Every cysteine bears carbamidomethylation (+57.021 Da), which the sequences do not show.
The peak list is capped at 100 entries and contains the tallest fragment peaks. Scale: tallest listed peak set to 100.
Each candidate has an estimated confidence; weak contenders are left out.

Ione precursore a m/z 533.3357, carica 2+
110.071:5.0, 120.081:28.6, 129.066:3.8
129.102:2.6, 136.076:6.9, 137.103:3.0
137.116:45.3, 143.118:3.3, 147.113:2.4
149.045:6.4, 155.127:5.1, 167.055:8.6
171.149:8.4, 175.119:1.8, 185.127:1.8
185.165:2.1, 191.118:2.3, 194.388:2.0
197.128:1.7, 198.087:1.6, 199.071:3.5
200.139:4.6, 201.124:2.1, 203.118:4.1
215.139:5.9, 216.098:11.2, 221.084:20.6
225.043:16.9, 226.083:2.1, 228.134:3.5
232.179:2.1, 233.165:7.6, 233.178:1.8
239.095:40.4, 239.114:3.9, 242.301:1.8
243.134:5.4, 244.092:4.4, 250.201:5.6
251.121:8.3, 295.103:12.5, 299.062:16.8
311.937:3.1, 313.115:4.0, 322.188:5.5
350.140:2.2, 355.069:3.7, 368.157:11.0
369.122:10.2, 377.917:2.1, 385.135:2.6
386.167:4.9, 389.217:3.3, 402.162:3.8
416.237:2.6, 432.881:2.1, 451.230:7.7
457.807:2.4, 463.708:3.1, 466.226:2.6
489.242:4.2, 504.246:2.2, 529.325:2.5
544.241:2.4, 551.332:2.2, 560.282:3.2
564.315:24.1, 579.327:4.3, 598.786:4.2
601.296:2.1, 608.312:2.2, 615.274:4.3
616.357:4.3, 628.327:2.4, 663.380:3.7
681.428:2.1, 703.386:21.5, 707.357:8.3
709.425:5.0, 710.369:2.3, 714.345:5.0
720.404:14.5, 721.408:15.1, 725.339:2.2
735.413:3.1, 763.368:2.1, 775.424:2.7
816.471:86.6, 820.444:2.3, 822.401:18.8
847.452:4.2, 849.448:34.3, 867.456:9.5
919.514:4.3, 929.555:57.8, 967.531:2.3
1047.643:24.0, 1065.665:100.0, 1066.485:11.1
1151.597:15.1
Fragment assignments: 155.127 is y1 +K(+8), 416.237 is y4 +GGF, 529.325 is y5 +L, 616.357 is y6 +S, 703.386 is y7 +S, 816.471 is y8 +L, 929.555 is y9 +L, 250.201 is b2 +K(+8)L, 137.116 is y1-H2O, 1065.665 is prec, 228.134 is int LGG, 120.081 is imm. F
Interpretation: K(+8)LLSSLGGFK(+8) (confidence 0.99)
Formula: C37[13C]12H84N8[15N]4O13; Bond coverage: 7 of 9; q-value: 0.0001; Organism: Homo sapiens; Measured neutral mass: 1064.657 Da; Residues whose order the peaks leave open: G7-F9

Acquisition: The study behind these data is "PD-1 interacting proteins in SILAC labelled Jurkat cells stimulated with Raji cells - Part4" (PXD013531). Source organism: Homo sapiens. The proteins underwent trypsin digestion. Recorded on Orbitrap Fusion Lumos. Fragment m/z values are singly charged equivalents where a charge could be assigned, and as recorded otherwise.